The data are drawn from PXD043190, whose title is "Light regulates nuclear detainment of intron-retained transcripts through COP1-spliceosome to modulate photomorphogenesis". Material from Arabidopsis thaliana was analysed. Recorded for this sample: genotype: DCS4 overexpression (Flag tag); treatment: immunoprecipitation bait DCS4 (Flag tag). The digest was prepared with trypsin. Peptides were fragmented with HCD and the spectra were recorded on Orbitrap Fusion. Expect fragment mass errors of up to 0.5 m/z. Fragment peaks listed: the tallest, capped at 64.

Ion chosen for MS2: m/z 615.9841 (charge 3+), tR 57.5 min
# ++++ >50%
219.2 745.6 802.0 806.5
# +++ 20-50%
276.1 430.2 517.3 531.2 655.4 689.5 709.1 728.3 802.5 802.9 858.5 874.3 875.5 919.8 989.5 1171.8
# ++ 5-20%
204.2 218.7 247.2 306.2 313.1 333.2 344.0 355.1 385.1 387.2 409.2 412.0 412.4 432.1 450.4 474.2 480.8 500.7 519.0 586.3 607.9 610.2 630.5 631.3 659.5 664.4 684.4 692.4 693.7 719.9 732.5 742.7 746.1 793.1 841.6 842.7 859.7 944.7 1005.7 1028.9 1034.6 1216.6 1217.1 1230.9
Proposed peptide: VSDKPQWFLDISPEGK (very strong)
Mods: none | Calculated mass: 1844.9309 Da | Backbone bonds with an ion: 9 of 15 | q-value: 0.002 | Observed mass: 1844.930 Da | Peptide ends: one end was not made by the enzyme | Residues the ladder does not order: S2-Q6, S12-P13, G15-K16
Peak labels: 745.6 = y7 | 874.3 = y15++ | 709.1 = y12++ or b12++ | 430.2 = y4 or b4 | 858.5 = y8 | 517.3 = y5 | 655.4 = b6 | 859.7 = y8 13C | 204.2 = y2 | 841.6 = b15-H2O++ or b7 | 1216.6 = b10 | 1005.7 = y9 | 333.2 = y3 | 610.2 = precursor-H2O+++